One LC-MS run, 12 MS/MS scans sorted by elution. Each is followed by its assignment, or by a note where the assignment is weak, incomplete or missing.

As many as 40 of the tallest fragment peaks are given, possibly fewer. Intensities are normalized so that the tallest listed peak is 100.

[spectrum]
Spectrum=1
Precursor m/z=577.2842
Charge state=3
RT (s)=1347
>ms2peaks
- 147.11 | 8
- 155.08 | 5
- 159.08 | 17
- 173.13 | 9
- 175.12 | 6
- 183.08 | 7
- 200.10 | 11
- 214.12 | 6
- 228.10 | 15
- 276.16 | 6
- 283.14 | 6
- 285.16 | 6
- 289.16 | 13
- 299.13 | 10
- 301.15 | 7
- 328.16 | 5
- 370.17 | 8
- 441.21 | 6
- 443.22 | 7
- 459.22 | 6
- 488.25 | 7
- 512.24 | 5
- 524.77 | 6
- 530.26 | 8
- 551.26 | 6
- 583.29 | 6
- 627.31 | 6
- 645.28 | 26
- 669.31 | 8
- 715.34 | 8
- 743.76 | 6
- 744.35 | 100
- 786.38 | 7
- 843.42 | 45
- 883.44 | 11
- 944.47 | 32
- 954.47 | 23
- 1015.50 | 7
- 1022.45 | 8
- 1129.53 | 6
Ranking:
- ASSAAAAANATVVD(-18.01)SNAEK: 60%
- ASSAAAAANATVVDS(-18.01)NAEK: 15%
- ASSAAAAANATVVDSNAE(-18.01)K: 10%
Localization is not certain.
Assigned peaks (best match): y1 = 147.11, b2 = 159.08, internal-AAA = 214.12, b3-H2O = 228.10, y2 = 276.16, internal-AAAA = 285.16, b4-H2O = 299.13, internal-SAAA = 301.15, internal-AAAN = 328.16, b5-H2O = 370.17, b6-H2O = 441.21, y4-H2O = 443.22, b6 = 459.22, b7-H2O = 512.24, b7 = 530.26, b8-H2O = 583.29, y13-H2O^2 = 627.31, y6 = 645.28, b9 = 715.34, y7 = 744.35, b10 = 786.38, y8 = 843.42, y9 = 944.47, y10 = 1015.50

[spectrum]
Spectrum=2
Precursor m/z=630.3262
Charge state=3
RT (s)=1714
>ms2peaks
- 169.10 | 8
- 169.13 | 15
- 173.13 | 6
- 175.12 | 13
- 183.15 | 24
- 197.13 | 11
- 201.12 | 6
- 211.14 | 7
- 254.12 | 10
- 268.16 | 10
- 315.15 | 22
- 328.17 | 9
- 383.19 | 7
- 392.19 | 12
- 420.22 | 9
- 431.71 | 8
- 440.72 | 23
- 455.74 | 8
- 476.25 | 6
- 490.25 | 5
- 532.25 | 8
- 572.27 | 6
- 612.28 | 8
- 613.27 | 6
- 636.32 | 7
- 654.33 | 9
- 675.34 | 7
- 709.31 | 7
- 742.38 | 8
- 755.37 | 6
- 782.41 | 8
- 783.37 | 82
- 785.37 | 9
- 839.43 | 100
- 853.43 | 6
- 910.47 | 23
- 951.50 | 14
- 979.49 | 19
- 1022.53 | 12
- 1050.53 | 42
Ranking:
- VEPTLAPMAVERSMTTR: 50%
Assigned peaks: internal-AP = 169.10, y1 = 175.12, a2 = 201.12, y7-H2O^2 = 431.71, y7^2 = 440.72, y8^2 = 490.25, y12^2 = 675.34, y14^2 = 782.41, b8 = 839.43, b9 = 910.47, y8 = 979.49, y9 = 1050.53

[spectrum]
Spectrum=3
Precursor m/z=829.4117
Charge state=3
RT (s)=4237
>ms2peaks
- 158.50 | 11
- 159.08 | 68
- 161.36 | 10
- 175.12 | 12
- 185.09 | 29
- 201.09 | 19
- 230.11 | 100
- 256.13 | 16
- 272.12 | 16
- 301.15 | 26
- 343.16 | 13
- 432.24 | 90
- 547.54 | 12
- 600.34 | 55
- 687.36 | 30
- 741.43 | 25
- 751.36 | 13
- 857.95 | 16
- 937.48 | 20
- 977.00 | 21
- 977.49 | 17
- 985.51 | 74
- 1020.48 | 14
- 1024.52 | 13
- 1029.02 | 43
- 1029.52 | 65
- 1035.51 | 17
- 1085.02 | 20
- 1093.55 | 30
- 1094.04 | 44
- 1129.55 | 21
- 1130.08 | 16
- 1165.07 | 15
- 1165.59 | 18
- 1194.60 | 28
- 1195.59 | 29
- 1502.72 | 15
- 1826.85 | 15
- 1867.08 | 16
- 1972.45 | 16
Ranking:
- SAAAESPSAVNH(+57.02)LTSAFTSPAPSTK: 35%
Assigned peaks: b2 = 159.08, internal-SP = 185.09, internal-AE = 201.09, b3 = 230.11, internal-PSA = 256.13, internal-AAE = 272.12, b4 = 301.15, y4 = 432.24, y6 = 600.34, y7 = 687.36, y16^2 = 857.95, y19-NH3^2 = 977.00, y19^2 = 985.51, y20^2 = 1029.02, y20^2 isotope = 1029.52, y21-NH3^2 = 1085.02, y11 = 1093.55, y12 = 1194.60

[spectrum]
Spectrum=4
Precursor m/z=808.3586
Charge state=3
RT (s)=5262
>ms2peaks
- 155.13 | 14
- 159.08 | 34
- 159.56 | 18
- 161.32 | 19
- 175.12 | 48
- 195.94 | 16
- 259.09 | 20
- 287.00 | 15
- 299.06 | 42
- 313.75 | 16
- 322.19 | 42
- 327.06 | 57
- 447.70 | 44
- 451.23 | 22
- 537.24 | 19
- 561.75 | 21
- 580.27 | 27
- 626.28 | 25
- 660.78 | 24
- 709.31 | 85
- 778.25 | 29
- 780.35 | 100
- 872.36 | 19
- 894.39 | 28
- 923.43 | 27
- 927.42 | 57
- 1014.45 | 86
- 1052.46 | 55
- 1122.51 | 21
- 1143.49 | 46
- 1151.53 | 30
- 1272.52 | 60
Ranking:
- SAPLSHN(+0.98)SQEVEESFAEEEFR: 75%
- SAPLSHNSQ(+0.98)EVEESFAEEEFR: 15%
Localization is not certain.
Assigned peaks (best match): b2 = 159.08, y1 = 175.12, internal-EE = 259.09, y2 = 322.19, y3 = 451.23, y4 = 580.27, y5 = 709.31, y6 = 780.35, b9 = 923.43, y7 = 927.42, y8 = 1014.45, b10 = 1052.46, y9 = 1143.49, b11 = 1151.53

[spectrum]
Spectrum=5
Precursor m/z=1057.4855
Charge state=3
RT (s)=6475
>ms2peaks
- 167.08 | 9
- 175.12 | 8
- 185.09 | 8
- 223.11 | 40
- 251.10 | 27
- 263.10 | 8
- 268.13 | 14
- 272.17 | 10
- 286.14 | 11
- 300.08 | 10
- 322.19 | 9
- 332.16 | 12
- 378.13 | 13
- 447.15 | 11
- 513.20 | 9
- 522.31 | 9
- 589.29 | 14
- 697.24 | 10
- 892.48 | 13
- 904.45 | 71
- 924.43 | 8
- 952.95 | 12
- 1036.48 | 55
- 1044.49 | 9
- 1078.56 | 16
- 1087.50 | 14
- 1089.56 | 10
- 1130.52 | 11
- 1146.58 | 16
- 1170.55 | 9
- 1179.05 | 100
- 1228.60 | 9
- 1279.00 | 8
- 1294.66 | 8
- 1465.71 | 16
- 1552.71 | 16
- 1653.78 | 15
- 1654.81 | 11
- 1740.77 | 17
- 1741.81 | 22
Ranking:
- SYFDDSVPSTPAYSTSD(+57.02)FGGKPFASETPR: 30%
- SYFDDSVPSTPAYSTSDFGGK(+57.02)PFASETPR: 5%
Localization is not certain.
Assigned peaks (best match): internal-PS-H2O = 167.08, y1 = 175.12, internal-PS = 185.09, a2 = 223.11, b2 = 251.10, internal-PST-H2O = 268.13, y2 = 272.17, internal-PST = 286.14, internal-PAY = 332.16, internal-FDD = 378.13, b4 = 513.20, y5 = 589.29, y8 = 904.45, y19^2 = 1036.48, y10 = 1089.56, y21^2 = 1130.52, y11 = 1146.58, y22-NH3^2 = 1170.55, y22^2 = 1179.05, y23^2 = 1228.60, y13 = 1465.71, y15 = 1653.78

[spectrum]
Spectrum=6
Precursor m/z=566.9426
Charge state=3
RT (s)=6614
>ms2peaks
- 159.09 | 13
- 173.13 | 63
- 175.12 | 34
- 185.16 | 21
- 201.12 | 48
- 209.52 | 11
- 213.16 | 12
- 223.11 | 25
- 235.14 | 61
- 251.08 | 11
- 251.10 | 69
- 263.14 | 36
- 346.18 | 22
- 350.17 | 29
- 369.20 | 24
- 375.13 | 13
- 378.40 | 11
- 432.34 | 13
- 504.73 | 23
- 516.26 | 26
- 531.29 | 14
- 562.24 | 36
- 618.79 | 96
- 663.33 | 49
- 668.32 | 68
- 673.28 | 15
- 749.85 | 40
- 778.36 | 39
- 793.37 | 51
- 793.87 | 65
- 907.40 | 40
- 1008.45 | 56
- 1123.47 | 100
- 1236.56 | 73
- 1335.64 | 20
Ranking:
- ISYVLDTEDFFH(+57.02)R: 90%
Assigned peaks: a2 = 173.13, y1 = 175.12, internal-VL-CO = 185.16, b2 = 201.12, internal-VL = 213.16, internal-SY-CO = 223.11, internal-YV-CO = 235.14, internal-SY = 251.10, internal-YV = 263.14, b3-H2O = 346.18, internal-SYV = 350.17, y2 = 369.20, y7^2 = 504.73, y3 = 516.26, y8^2 = 562.24, y9^2 = 618.79, y4 = 663.33, y10^2 = 668.32, y11^2 = 749.85, y5 = 778.36, y12^2 = 793.37, y12^2 isotope = 793.87, y6 = 907.40, y7 = 1008.45, y8 = 1123.47, y9 = 1236.56, y10 = 1335.64

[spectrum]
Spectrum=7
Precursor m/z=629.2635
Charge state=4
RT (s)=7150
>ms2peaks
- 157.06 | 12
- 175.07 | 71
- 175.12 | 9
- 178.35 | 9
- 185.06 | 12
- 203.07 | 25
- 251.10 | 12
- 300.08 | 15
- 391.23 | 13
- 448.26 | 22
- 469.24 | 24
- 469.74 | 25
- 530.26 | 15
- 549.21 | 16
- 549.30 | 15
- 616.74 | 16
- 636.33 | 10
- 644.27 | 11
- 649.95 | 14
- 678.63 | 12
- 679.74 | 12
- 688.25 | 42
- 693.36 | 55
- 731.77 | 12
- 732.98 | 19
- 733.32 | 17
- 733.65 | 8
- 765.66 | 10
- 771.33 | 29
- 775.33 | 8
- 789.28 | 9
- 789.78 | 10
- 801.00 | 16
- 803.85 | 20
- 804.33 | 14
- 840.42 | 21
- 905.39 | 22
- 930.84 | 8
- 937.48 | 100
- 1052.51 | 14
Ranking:
- DSDYSHGFGFD(-18.01)DHDPFGSTGPFK: 35%
- DSDYSHGFGFDD(-18.01)HDPFGSTGPFK: 35%
Localization is not certain.
Assigned peaks (best match): a2 = 175.07, b2-H2O = 185.06, b2 = 203.07, internal-YS = 251.10, b3-H2O = 300.08, y3 = 391.23, y4 = 448.26, y9^2 = 469.24, y9^2 isotope = 469.74, y5 = 549.30, y6 = 636.33, y12-NH3^2 = 644.27, y19^3 = 678.63, y7 = 693.36, b13^2 = 731.77, y20^3 = 732.98, y21^3 = 771.33, b14^2 = 789.28, b14^2 isotope = 789.78, y8 = 840.42, y17^2 = 905.39, b17-H2O^2 = 930.84, y9 = 937.48, y10 = 1052.51

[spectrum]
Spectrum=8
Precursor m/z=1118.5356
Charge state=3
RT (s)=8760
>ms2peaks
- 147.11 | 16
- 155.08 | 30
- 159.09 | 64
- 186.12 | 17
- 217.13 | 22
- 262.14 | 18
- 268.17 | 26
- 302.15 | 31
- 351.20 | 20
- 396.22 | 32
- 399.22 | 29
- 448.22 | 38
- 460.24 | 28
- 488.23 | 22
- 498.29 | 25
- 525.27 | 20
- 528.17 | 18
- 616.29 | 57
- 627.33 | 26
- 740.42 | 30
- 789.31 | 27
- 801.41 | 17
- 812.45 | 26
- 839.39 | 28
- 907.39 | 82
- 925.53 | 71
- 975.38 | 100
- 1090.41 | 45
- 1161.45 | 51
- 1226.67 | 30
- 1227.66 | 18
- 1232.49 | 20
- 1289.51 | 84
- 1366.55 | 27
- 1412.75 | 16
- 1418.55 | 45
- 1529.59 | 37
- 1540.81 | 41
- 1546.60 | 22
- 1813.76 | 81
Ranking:
- GKPTSLVELPFGWQPGIQEGAADWD(-18.01)EDWDK: 40%
- GKPTSLVELPFGWQPGIQEGAADWDED(-18.01)WDK: 40%
- GKPTSLVELPFGWQPGIQEGAADWDE(-18.01)DWDK: 15%
Localization is not certain.
Assigned peaks (best match): y1 = 147.11, internal-PG = 155.08, W immonium = 159.09, b2 = 186.12, y2 = 262.14, internal-PGI = 268.17, internal-PFG = 302.15, internal-QPGI = 396.22, internal-PTSL = 399.22, y3 = 448.22, internal-PFGW = 488.23, internal-PTSLV = 498.29, internal-PGIQE = 525.27, internal-DWD(-18.01)E = 528.17, internal-PFGWQ = 616.29, internal-PTSLVE = 627.33, y6 = 789.31, b8 = 812.45, y16^2 = 907.39, b9 = 925.53, y7 = 975.38, y8 = 1090.41, y9 = 1161.45, b12 = 1226.67, y10 = 1232.49, y11 = 1289.51, b13 = 1412.75, y12 = 1418.55, y13-NH3 = 1529.59, b14 = 1540.81, y13 = 1546.60, y16 = 1813.76

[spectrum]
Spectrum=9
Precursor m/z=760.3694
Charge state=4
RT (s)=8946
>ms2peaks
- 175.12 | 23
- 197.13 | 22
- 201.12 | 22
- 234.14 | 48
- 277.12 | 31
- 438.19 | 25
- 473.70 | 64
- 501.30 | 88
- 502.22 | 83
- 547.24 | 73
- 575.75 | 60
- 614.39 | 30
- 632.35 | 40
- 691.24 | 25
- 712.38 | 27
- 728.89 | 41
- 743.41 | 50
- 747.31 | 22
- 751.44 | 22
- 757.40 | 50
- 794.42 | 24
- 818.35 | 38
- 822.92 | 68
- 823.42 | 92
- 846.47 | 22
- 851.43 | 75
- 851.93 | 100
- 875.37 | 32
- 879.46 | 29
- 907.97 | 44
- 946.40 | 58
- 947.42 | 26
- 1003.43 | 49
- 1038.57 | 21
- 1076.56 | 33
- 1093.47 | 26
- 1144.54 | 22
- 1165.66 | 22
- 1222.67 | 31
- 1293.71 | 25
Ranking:
- EH(+57.02)HDDLAQFMLGMGYATEALHLPGISK: 20%
- EHH(+57.02)DDLAQFMLGMGYATEALHLPGISK: 15%
- EHHDDLAQFMLGMGYATE(+57.02)ALHLPGISK: 15%
- EHHDDLAQFMLGMGYATEALH(+57.02)LPGISK: 5%
Localization is not certain.
Assigned peaks (best match): internal-IS = 201.12, y2 = 234.14, b7^2 = 438.19, y5 = 501.30, b8^2 = 502.22, b14^3 = 547.24, b9^2 = 575.75, y6 = 614.39, b5 = 691.24, y14^2 = 728.89, y15^2 = 794.42, y16^2 = 822.92, b7 = 875.37, y17^2 = 879.46, b8 = 1003.43, y11 = 1165.66

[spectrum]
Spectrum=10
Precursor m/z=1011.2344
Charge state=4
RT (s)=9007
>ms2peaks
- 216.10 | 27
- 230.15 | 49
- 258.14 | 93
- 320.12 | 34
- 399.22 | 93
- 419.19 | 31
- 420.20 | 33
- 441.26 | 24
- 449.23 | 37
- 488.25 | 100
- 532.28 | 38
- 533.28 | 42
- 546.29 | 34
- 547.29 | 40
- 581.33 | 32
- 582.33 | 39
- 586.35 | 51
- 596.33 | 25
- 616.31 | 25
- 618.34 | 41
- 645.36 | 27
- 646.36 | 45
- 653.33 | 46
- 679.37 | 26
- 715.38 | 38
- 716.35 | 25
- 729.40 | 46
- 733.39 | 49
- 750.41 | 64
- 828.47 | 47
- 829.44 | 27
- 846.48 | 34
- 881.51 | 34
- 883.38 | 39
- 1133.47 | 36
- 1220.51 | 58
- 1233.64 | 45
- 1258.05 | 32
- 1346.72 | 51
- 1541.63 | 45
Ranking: unknown

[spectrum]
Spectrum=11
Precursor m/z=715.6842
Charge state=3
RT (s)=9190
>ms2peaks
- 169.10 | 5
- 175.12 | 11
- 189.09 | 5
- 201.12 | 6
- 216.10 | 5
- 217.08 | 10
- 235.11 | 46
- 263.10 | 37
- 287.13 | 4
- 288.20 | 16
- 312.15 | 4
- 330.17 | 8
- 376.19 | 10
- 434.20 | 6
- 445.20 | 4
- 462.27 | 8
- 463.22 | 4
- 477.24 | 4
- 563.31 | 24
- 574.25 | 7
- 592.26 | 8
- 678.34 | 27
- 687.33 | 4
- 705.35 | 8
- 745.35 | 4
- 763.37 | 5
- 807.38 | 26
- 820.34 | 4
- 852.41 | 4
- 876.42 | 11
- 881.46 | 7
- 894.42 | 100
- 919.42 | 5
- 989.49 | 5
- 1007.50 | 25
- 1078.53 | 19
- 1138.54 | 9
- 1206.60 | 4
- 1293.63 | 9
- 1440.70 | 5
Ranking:
- DFLSEIFSQAISEDTSTVR: 99%
Assigned peaks: y1 = 175.12, internal-TS = 189.09, internal-LS = 201.12, internal-SQ = 216.10, internal-SE = 217.08, a2 = 235.11, b2 = 263.10, internal-SQA = 287.13, internal-LSE-H2O = 312.15, internal-LSE = 330.17, b3 = 376.19, internal-FSQA = 434.20, b4-H2O = 445.20, y4 = 462.27, b4 = 463.22, y5 = 563.31, b5-H2O = 574.25, b5 = 592.26, y6 = 678.34, b6-H2O = 687.33, b6 = 705.35, y7 = 807.38, b7 = 852.41, y8 = 894.42, y9-H2O = 989.49, y9 = 1007.50, y10 = 1078.53, b10 = 1138.54, y11 = 1206.60, y12 = 1293.63, y13 = 1440.70

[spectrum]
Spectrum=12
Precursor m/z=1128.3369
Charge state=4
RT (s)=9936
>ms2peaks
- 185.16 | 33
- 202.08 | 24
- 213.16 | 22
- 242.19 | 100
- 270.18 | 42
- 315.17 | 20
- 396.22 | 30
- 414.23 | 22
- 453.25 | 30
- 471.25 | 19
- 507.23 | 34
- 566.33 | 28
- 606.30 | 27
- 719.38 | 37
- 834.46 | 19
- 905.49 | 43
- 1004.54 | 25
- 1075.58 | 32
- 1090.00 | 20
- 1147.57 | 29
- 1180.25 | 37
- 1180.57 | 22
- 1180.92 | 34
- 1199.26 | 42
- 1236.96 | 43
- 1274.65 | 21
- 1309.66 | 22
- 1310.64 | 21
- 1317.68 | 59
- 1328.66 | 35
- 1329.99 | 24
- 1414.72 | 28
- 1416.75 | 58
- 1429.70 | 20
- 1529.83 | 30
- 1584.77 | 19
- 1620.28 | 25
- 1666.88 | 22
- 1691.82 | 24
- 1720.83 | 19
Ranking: unknown

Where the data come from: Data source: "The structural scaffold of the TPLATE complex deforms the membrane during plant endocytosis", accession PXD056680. The sample comes from Arabidopsis thaliana. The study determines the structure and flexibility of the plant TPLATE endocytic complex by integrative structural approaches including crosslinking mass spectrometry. Purified TPLATE complex crosslinked with DSSO in solution, reduced, alkylated, Trypsin/LysC digested; nanoLC on 50 cm μPAC C18 column, Orbitrap Fusion Lumos data-dependent acquisition with stepped HCD. Peptides were produced with trypsin as the protease.